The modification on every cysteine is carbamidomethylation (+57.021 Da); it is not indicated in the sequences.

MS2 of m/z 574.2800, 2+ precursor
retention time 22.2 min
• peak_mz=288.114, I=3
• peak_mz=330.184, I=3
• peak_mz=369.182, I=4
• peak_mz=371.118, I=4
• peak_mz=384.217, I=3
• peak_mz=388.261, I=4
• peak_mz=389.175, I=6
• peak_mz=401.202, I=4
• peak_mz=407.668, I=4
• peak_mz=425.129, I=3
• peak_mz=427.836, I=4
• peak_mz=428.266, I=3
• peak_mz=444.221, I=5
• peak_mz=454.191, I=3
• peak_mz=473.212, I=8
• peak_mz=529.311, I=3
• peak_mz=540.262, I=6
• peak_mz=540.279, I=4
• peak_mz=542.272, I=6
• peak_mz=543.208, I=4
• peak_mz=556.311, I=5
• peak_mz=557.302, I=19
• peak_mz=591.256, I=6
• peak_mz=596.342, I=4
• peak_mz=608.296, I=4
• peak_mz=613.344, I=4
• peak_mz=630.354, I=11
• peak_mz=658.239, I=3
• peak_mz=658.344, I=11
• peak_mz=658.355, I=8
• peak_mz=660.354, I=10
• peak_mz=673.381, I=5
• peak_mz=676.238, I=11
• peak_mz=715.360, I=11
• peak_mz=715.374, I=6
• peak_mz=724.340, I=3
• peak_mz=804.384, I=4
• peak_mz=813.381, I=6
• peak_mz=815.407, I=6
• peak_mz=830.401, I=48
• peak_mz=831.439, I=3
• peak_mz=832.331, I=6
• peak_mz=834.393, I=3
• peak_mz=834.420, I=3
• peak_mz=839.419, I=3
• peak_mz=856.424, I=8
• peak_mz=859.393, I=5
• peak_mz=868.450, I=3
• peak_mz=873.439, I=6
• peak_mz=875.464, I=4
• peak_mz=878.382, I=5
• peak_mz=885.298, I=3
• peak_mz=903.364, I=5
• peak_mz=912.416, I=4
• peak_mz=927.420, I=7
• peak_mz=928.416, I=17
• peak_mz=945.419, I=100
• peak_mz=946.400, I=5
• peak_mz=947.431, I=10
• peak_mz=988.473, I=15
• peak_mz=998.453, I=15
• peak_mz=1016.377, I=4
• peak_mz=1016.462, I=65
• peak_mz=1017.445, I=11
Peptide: IRTGETGDDAL
Certainty: 99%
PTMs: none; Chemical formula: C46H78N14O20; Calculated monoisotopic mass: 1146.5517 Da; Mass error: -5.4 ppm; Matched intensity: 63%; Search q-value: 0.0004; Order taken from the database: I1-R2, T3-G4
Peak assignments: 591.256 = y6; 878.382 = y9; 428.266 = b4; 557.302 = b5; 658.355 = b6; 715.374 = b7; 830.401 = b8; 945.419 = b9; 473.212 = b9^2+; 1016.462 = b10; 1017.445 = y10-NH3; 540.279 = b5-NH3; 813.381 = b8-NH3; 927.420 = b9-H2O; 928.416 = b9-NH3; 998.453 = b10-H2O; 529.311 = a5; 630.354 = a6; 988.473 = a10; 444.221 = internal RTGE

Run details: Peptides were generated by digestion with trypsin. For these measurements the instrument was timsTOF Pro.